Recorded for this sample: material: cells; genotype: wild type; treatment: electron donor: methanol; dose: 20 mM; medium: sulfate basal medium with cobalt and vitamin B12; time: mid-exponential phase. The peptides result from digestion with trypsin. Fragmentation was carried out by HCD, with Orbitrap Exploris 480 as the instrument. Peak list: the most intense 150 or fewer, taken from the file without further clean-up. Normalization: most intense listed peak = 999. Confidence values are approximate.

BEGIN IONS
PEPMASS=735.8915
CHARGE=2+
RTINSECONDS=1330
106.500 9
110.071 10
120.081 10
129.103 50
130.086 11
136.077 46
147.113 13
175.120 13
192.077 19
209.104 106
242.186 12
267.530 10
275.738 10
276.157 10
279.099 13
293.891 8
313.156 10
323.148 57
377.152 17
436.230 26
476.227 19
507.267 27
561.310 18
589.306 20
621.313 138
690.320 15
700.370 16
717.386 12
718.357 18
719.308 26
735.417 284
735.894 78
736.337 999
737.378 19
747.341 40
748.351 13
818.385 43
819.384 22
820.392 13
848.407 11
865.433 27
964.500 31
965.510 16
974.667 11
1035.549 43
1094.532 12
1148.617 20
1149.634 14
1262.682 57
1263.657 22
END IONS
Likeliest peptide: AHNLAVQAATFAEK (confident)
Mods: none
Intensity explained: 22%
Backbone bonds with an ion: 8 of 13
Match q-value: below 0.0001
Source protein: TolC family protein (C3Y92_03615, A0A4P6HMP2)
Residues the ladder does not order: Q7-A12
Assignments: 110.071 imm(H) | 120.081 imm(F) | 129.103 y1-H2O | 130.086 y1-NH3 | 147.113 y1 | 209.104 b2 | 276.157 y2 | 323.148 b3 | 436.230 b4 | 507.267 b5 | 589.306 b6-NH3 | 700.370 y13++ | 848.407 y8-NH3 | 865.433 y8 | 964.500 y9 | 965.510 y9 13C | 1035.549 y10 | 1148.617 y11 | 1262.682 y12